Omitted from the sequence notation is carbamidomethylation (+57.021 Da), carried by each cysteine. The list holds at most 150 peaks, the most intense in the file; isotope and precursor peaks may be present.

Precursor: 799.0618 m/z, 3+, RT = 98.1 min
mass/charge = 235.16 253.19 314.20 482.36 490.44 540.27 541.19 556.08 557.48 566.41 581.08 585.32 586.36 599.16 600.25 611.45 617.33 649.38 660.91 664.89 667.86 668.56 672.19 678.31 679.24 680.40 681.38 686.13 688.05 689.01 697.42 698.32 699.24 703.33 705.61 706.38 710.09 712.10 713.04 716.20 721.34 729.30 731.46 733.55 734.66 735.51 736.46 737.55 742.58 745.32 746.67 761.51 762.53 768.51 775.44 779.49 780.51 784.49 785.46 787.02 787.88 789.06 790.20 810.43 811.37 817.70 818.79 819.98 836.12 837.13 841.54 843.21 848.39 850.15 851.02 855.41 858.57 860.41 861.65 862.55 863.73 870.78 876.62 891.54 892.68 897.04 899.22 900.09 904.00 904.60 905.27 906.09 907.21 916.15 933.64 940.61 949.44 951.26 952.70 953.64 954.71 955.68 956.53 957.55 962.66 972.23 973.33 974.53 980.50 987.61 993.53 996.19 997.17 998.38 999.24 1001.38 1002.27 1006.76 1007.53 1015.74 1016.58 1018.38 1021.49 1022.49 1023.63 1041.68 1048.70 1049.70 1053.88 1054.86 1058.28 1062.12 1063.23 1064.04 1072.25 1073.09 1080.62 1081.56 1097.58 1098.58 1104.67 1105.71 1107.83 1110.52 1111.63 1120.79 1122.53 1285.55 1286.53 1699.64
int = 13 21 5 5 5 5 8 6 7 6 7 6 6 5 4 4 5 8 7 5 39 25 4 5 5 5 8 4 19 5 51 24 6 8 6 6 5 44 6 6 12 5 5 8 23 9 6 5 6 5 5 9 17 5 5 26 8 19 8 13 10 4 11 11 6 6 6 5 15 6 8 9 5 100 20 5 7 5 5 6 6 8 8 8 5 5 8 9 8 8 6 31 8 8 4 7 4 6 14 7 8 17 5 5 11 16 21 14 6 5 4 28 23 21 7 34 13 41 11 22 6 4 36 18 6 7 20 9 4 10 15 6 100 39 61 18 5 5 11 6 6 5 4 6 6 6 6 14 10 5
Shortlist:
* FFTREPQDTYHYLPFSLPH 99%
Modified residues: none
Chemical formula: C115H155N27O30
Cleavages seen: 11 of 18
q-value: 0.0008
From protein: Clusterin (CLU, P10909)
Position in protein: 195-213
Protein's organism: Homo sapiens
Neutral mass: 2394.164 Da
Fragment ions: b13(2+) (850.15), b17-18(2+) (1063.23), b17(2+) (1072.25), y6 (697.42), b11(2+) (712.10), b16-18(2+) (1006.76), b8 (1021.49), y6+i (698.32), b16(2+) (1015.74), y2 (253.19), y8 (973.33), y11(2+) (688.05), b12-18(2+) (784.49), b8+i (1022.49), b15(2+) (972.23), b10 (1285.55), y2-18 (235.16), y7 (810.43), b10+i (1286.53), b5 (681.38), b9 (1122.53), y7+i (811.37), y9 (1110.52), y12(2+) (745.32)

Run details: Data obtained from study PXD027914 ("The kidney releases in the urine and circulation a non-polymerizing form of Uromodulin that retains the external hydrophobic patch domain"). Taxonomy: Homo sapiens. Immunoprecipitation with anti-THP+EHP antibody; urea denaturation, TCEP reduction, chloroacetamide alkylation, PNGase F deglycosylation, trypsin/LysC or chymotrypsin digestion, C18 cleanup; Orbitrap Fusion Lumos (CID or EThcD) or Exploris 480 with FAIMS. The digestion used trypsin. Peptide fragmentation: CID. MS2 resolution: low (0.5 m/z tolerance).